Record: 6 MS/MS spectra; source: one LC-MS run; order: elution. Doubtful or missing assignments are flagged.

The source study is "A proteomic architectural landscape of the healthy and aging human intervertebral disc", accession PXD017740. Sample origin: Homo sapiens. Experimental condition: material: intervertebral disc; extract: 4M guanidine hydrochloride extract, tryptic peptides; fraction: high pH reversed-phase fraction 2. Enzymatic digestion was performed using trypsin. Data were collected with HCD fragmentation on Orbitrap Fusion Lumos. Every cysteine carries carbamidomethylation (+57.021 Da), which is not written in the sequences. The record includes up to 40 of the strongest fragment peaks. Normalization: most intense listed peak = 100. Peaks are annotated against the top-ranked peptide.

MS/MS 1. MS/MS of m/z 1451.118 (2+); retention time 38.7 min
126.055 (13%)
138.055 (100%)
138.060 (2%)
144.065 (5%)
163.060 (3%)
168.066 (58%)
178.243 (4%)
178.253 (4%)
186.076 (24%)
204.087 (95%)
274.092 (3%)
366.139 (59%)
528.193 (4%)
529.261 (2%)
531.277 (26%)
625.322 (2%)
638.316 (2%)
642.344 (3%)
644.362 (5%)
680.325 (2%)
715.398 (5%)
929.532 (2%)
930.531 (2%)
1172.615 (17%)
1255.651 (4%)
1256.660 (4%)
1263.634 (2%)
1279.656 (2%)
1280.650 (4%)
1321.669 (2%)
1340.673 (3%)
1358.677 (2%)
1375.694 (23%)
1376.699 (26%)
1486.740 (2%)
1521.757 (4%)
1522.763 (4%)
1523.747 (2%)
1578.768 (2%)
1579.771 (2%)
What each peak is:
* 531.28 = y5+
* 644.36 = y6+
* 715.40 = y7+
* 929.53 = y9+
* 529.26 = b5+
* 642.34 = b6+
* 625.32 = b6-NH3+
* 138.06 = HexNAc fragment oxonium
* 144.07 = HexNAc fragment oxonium
* 168.07 = HexNAc-2H2O oxonium
* 186.08 = HexNAc-H2O oxonium
* 204.09 = HexNAc oxonium
* 366.14 = HexHexNAc oxonium
* 528.19 = Hex2HexNAc oxonium
* 1172.62 = Y0+
* 1375.69 = Y1+
* 1521.76 = Y1+Fuc+
* 1578.77 = Y2+
* 930.53 = y9+ isotope
* 1376.70 = Y1+ isotope
* 1522.76 = Y1+Fuc+ isotope
* 1579.77 = Y2+ isotope
Peptide call: N[Glycan:HexNAc3Hex6Fuc1]ETLALPAESK at M+1
How sure: 90%
Formula: C116H194N16O68
Intensity explained: 89%

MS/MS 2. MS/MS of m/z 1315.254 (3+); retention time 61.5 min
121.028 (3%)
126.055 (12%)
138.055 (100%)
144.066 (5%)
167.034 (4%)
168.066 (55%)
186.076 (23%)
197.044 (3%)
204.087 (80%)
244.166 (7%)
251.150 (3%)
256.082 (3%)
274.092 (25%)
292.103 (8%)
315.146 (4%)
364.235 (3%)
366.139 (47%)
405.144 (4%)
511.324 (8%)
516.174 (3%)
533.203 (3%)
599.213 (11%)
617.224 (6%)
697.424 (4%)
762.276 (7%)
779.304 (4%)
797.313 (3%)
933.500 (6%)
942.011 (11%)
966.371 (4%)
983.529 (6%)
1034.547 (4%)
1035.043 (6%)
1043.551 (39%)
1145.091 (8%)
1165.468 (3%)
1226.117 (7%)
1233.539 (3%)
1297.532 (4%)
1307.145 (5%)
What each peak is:
* 244.17 = y2+
* 511.32 = y5+
* 697.42 = y7+
* 251.15 = b2+
* 364.24 = b3+
* 138.06 = HexNAc fragment oxonium
* 144.07 = HexNAc fragment oxonium
* 168.07 = HexNAc-2H2O oxonium
* 186.08 = HexNAc-H2O oxonium
* 204.09 = HexNAc oxonium
* 274.09 = NeuAc-H2O oxonium
* 292.10 = NeuAc oxonium
* 366.14 = HexHexNAc oxonium
* 942.01 = Y0++
* 1043.55 = Y1++
* 1145.09 = Y2++
* 1226.12 = Y3++
* 1307.15 = Y4++
Peptide call: LHINHNN[Glycan:HexNAc4Hex5Fuc1NeuAc1]LTESVGPLPK at M+1
How sure: 90%
Formula: C162H264N30O82
Intensity explained: 81%

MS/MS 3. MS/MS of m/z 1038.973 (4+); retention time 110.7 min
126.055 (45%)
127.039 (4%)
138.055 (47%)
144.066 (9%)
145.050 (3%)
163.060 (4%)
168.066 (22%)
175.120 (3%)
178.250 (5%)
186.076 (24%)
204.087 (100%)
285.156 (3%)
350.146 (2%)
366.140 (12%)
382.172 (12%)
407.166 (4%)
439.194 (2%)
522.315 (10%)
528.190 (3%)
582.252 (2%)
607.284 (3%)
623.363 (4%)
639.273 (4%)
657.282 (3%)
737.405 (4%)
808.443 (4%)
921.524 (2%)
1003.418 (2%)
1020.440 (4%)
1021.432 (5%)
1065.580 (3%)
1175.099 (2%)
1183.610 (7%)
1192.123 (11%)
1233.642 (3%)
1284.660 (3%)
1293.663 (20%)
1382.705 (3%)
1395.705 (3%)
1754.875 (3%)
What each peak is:
* 175.12 = y1+
* 522.32 = y4+
* 623.36 = y5+
* 737.41 = y6+
* 808.44 = y7+
* 921.52 = y8+
* 1065.58 = y10+
* 138.06 = HexNAc fragment oxonium
* 144.07 = HexNAc fragment oxonium
* 168.07 = HexNAc-2H2O oxonium
* 186.08 = HexNAc-H2O oxonium
* 204.09 = HexNAc oxonium
* 366.14 = HexHexNAc oxonium
* 528.19 = Hex2HexNAc oxonium
* 1192.12 = Y0++
* 1293.66 = Y1++
Peptide call: LGLSFNSISAVDNGSLANTPHLR, glycosylated (about 1769 Da of glycan, composition uncertain), taking the precursor as the M+1 isotope peak
How sure: 90%

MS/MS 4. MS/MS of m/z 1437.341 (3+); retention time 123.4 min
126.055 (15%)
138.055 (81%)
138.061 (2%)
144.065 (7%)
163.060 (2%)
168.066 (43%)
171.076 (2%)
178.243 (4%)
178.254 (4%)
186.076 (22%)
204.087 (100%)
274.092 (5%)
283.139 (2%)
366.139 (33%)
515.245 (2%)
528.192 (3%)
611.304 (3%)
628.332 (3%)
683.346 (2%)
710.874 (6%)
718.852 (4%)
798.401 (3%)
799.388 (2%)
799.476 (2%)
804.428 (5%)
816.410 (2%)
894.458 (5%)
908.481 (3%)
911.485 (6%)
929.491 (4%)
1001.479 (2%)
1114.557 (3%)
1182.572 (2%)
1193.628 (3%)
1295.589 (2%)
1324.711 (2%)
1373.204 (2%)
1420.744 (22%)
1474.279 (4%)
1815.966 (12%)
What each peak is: none
Peptide call: not identified

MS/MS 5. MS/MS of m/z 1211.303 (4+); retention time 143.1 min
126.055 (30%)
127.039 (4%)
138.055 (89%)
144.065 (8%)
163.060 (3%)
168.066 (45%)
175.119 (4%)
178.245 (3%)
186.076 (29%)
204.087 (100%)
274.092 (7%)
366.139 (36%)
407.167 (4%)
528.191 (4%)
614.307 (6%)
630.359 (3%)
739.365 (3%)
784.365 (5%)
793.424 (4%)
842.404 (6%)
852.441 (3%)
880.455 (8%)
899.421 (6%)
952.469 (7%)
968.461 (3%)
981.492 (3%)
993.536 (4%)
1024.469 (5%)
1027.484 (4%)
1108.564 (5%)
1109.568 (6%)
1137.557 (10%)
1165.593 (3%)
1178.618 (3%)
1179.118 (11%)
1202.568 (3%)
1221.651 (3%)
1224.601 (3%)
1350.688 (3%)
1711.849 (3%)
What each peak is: none
Peptide call: not identified

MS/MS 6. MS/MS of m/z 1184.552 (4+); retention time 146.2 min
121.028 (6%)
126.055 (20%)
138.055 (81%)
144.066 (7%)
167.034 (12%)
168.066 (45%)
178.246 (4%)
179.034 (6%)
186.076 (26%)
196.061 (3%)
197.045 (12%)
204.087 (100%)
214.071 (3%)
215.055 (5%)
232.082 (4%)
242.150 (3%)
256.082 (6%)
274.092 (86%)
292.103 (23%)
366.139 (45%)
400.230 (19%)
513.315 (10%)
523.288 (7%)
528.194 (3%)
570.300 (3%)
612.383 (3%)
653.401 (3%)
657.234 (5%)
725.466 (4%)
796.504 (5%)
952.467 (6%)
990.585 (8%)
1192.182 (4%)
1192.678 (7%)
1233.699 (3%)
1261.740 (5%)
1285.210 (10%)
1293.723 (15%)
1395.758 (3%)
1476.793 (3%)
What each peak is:
* 400.23 = y4+
* 513.32 = y5+
* 612.38 = y6+
* 725.47 = y7+
* 796.50 = y8+
* 990.59 = y10+
* 1261.74 = y13+
* 242.15 = b2+
* 653.40 = b6+
* 523.29 = b5-NH3+
* 138.06 = HexNAc fragment oxonium
* 144.07 = HexNAc fragment oxonium
* 168.07 = HexNAc-2H2O oxonium
* 186.08 = HexNAc-H2O oxonium
* 204.09 = HexNAc oxonium
* 274.09 = NeuAc-H2O oxonium
* 292.10 = NeuAc oxonium
* 366.14 = HexHexNAc oxonium
* 528.19 = Hex2HexNAc oxonium
* 657.23 = HexHexNAcNeuAc oxonium
* 1192.18 = Y0++
* 1293.72 = Y1++
* 1192.68 = Y0++ isotope
Peptide call: QLINALQINNTAVGHALVLPAGR with an N-glycan of about 2352 Da, composition not settled
How sure: 90%